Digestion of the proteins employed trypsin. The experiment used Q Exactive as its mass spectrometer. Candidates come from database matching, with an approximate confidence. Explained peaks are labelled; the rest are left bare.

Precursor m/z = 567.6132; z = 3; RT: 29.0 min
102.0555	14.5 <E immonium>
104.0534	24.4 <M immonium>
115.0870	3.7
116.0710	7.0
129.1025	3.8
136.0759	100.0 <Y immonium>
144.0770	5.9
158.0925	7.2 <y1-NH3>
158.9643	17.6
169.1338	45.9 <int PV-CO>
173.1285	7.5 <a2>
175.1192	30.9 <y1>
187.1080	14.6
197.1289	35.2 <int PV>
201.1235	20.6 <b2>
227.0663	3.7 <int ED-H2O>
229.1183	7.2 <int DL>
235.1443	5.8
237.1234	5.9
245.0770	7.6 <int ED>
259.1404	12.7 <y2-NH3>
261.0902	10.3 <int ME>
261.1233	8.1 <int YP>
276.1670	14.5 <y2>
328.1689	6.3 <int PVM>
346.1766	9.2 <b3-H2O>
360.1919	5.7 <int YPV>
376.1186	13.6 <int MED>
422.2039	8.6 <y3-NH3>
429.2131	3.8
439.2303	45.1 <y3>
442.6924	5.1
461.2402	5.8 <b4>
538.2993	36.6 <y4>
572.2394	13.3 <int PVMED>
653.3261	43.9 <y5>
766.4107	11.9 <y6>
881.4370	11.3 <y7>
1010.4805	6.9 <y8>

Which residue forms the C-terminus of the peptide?
R, arginine.

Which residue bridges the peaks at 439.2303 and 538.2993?
Observed 99.0690, residue mass 99.0684, matched to valine (V).

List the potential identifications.
  LSYPVMEDLDVYTR 99%

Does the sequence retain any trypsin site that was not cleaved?
None were missed.